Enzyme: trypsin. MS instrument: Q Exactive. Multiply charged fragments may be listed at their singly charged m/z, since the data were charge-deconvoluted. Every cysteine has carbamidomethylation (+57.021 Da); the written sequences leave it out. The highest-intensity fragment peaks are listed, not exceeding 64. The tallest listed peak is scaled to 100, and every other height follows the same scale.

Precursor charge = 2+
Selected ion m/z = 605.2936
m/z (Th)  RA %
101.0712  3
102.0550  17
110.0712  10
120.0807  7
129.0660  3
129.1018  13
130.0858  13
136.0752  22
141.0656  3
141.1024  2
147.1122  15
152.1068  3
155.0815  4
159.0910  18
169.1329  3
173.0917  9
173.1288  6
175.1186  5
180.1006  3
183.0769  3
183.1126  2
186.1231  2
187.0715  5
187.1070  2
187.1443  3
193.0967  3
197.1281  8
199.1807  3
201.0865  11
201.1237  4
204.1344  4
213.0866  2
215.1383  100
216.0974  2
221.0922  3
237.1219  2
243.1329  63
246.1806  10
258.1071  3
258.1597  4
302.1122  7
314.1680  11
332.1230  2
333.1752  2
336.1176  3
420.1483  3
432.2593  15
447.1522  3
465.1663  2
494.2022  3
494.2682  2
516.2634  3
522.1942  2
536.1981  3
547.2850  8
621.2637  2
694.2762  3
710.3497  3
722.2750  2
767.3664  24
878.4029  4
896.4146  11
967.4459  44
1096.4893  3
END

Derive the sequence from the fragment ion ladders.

The precursor at m/z 605.2936 with charge 2+ has a neutral mass of 1208.573 Da.

y ladder, starting at 19.018 for water plus a proton, read from the C-terminus:
y1 147.1122: +128.0944 = K
y2 246.1806: +99.0684 = V
y3 432.2593: +186.0787 = W
y4 547.2850: +115.0257 = D
y5 710.3497: +163.0647 = Y
y6 767.3664: +57.0167 = G
y7 896.4146: +129.0482 = E
y8 967.4459: +71.0313 = A
y9 1096.4893: +129.0434 = E
Last y ion to whole peptide (MH+): 113.09 = L/I

b ions: N-terminus first, starting mass one proton (1.007):
b2 243.1329: +242.1256 = a gap that fits E + L/I, or K + N (order open)
b3 314.1680: +71.0351 = A

Calculated mass 1208.571 Da; matched peptide LEAEGYDWVK. These steps cannot tell L from I.

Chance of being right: 0.99
Assignments: 147.1122 y1 +K; 246.1806 y2 +V; 432.2593 y3 +W; 547.2850 y4 +D; 710.3497 y5 +Y; 767.3664 y6 +G; 896.4146 y7 +E; 967.4459 y8 +A; 1096.4893 y9 +E; 243.1329 b2 +LE; 314.1680 b3 +A; 129.1018 y1-H2O; 130.0858 y1-NH3; 878.4029 y7-H2O; 215.1383 a2; 173.0917 int EA-CO; 183.0769 int EA-H2O; 187.0715 int EG; 193.0967 int GY-CO; 201.0865 int EA; 221.0922 int GY; 258.1071 int AEG; 302.1122 int DW; 336.1176 int GYD; 522.1942 int GYDW; 102.0550 imm. E; 136.0752 imm. Y; 159.0910 imm. W